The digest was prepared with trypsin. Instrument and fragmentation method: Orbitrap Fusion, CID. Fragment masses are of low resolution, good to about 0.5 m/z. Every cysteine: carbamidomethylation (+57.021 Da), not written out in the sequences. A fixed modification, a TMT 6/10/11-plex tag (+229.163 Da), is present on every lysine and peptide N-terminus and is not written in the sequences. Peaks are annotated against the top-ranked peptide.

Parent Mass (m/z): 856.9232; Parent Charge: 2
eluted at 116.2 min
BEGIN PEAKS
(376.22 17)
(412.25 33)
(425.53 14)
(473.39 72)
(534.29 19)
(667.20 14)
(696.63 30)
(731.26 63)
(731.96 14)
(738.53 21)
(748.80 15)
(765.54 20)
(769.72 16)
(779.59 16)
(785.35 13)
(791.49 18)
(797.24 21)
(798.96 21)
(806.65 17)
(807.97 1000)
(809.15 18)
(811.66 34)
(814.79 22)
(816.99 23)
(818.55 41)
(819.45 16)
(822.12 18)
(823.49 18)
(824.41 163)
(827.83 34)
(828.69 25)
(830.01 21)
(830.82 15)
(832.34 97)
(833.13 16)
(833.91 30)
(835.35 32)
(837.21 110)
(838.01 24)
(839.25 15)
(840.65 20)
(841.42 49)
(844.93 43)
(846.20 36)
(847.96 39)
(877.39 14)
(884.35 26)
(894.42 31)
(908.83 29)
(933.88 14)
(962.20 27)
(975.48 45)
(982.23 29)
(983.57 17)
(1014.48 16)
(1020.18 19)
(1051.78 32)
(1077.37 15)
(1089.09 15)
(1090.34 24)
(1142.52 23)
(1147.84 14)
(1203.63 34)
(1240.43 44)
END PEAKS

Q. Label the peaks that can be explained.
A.
* 473.39 = y2
* 731.26 = y4
* 975.48 = y6
* 1090.34 = y7
* 1203.63 = y8
* 982.23 = b6
* 1240.43 = b8
* 412.25 = b2-H3PO4
* 884.35 = b6-H3PO4
* 1142.52 = b8-H3PO4
* 807.97 = parent-H3PO4²⁺
* 847.96 = parent-H2O²⁺

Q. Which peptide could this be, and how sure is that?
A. LS(ph)LDEDEEPK (near certain, 99%)

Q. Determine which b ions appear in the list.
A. b6 and b8.